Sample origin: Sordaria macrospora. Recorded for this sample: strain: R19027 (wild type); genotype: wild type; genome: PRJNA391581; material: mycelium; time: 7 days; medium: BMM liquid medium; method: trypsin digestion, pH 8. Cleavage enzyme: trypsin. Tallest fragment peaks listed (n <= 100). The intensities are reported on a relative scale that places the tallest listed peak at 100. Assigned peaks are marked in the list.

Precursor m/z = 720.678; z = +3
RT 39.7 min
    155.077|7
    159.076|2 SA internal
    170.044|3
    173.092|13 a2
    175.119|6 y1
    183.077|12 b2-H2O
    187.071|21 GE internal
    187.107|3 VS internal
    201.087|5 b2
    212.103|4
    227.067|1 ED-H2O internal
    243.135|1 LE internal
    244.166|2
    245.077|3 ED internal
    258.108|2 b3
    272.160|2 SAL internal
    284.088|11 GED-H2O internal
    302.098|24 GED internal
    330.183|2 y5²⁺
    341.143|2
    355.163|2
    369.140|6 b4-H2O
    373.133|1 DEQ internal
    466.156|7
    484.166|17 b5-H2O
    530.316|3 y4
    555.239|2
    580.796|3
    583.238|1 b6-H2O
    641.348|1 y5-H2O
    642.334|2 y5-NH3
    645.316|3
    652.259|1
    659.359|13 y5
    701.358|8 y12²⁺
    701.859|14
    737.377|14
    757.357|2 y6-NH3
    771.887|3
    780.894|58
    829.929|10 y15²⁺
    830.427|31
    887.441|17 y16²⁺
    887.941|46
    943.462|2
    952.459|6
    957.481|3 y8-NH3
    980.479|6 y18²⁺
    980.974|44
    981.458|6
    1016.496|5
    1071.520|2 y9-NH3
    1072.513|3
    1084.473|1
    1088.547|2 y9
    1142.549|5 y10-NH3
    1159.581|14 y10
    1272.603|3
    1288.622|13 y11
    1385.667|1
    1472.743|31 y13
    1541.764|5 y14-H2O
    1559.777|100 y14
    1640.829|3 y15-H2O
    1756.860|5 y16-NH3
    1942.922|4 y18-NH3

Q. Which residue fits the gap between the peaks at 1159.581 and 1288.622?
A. Delta = 129.041; match: glutamate (E) (residue mass 129.043).

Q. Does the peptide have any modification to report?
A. None.

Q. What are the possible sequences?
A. EAGEDVSALEANSLDEQARR
Probability: 99%
Also possible: n/a

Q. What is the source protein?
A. arginine--tRNA ligase (SMACR_08028, A0A8S8ZRE2), residues 346 to 365.

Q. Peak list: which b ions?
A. b2 and b3.

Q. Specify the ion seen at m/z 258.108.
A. The peak at m/z 258.108 is the ion b3, which here means the first 3 residues (EAG), charge 1+.

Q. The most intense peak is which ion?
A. The m/z 1559.777 peak is y14, meaning the last 14 residues (SALEANSLDEQARR), charge 1+.